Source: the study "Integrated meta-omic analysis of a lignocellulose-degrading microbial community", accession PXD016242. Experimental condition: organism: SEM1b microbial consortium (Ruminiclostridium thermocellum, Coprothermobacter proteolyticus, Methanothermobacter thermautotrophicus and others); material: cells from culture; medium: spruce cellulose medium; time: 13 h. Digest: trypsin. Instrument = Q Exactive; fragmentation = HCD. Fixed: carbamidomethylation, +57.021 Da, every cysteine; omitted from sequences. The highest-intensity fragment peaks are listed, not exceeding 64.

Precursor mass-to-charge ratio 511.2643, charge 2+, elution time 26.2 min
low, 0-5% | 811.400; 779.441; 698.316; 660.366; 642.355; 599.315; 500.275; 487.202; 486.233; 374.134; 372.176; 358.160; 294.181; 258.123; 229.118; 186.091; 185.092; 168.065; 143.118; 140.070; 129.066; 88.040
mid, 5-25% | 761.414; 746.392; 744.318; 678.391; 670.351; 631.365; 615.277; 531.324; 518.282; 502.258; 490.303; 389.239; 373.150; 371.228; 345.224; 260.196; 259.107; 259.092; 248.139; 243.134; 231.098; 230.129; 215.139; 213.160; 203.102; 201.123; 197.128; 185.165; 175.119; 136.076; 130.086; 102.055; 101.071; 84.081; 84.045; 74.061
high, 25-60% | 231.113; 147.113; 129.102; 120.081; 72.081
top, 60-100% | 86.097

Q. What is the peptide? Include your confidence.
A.
- QFDLEELK - 99%

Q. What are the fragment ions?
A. Imm-E-H2O at 84.045, Imm-K-NH3 at 84.081, Imm-L/I at 86.097, Imm-D at 88.040, a1 at 101.071, Imm-E at 102.055, Imm-F at 120.081, y1-H2O at 129.102, y1-NH3 at 130.086, y1 at 147.113, internal-DL-CO at 201.123, internal-LE-CO at 215.139, internal-DL at 229.118, internal-EE-CO at 231.098, internal-LE at 243.134, a2 at 248.139, b2-H2O at 258.123, internal-EE at 259.092, b2-NH3 at 259.107, y2 at 260.196, internal-DLE at 358.160, y3-H2O at 371.228, internal-LEE at 372.176, b3-H2O at 373.150, b3-NH3 at 374.134, y3 at 389.239, b4-H2O at 486.233, internal-DLEE at 487.202, y4-H2O at 500.275, precursor-H2O 2+ at 502.258, y4 at 518.282, b5-H2O at 615.277, y5 at 631.365, b6-H2O at 744.318, y6 at 746.392

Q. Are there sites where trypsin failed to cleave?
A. No.

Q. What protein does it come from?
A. Aspartate-semialdehyde dehydrogenase (asd, A3DE16, Acetivibrio thermocellus), residues 248 to 255.

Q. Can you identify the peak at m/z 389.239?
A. That peak, m/z 389.239, is y3: the last 3 residues (ELK), charge 1+.